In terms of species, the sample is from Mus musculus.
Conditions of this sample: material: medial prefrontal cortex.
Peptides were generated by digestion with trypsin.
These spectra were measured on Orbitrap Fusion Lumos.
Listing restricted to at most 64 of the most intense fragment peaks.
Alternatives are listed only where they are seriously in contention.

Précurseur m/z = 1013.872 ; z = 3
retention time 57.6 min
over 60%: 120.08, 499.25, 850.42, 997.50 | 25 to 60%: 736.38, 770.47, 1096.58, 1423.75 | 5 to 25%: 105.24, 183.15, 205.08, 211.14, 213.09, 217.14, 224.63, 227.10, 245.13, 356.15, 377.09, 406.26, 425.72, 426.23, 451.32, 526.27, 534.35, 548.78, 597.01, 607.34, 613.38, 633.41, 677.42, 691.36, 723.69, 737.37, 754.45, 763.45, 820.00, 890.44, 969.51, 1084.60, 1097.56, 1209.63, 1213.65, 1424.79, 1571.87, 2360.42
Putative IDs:
  [TMTpro]-TSNENFVLMEFPIEAQDHVLVFR 0.90
Modifications: a TMTpro tag on the N-terminus
Formula: C132[13C]7H212N32[15N]2O40S
Theoretical neutral mass: 3038.5496 Da
Precursor neutral mass: 3038.594 Da
Assignments:
120.08: F immonium
183.15: PI-CO internal
211.14: PI internal
217.14: LM-CO internal
245.13: LM internal
406.26: b1
534.35: y4
607.34: b3
633.41: y5
736.38: b4
770.47: y6
850.42: b5
997.50: b6
1084.60: y9
1096.58: b7
1209.63: b8
1213.65: y10
1423.75: y12